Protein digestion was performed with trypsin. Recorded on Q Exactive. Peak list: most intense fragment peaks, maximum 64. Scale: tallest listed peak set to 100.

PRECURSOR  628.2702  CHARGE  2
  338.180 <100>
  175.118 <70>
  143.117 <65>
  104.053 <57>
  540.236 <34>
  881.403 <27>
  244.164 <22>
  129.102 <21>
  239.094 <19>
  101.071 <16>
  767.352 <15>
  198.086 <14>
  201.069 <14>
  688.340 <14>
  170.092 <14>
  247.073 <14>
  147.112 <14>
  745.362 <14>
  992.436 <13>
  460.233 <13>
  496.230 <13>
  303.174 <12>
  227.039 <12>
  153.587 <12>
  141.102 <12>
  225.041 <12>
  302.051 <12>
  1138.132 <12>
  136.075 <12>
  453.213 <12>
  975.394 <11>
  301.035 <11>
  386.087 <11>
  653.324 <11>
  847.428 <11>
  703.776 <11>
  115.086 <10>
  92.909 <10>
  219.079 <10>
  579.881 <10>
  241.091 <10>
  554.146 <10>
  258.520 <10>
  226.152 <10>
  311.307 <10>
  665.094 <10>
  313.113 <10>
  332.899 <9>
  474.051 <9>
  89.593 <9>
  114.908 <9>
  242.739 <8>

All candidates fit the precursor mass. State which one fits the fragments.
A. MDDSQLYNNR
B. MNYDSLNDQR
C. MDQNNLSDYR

Selected: C, MDQNNLSDYR. b and y ions with a match: 2 for A, 2 for B and 7 for C.

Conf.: confident
Interpreted peaks: 101.071 immonium Q, 104.053 immonium M, 136.075 immonium Y, 175.118 y1, 219.079 a2, 247.073 b2, 338.180 y2, 453.213 y3, 496.230 y8-H2O^2, 540.236 y4, 653.324 y5, 767.352 y6, 881.403 y7, 992.436 y8-NH3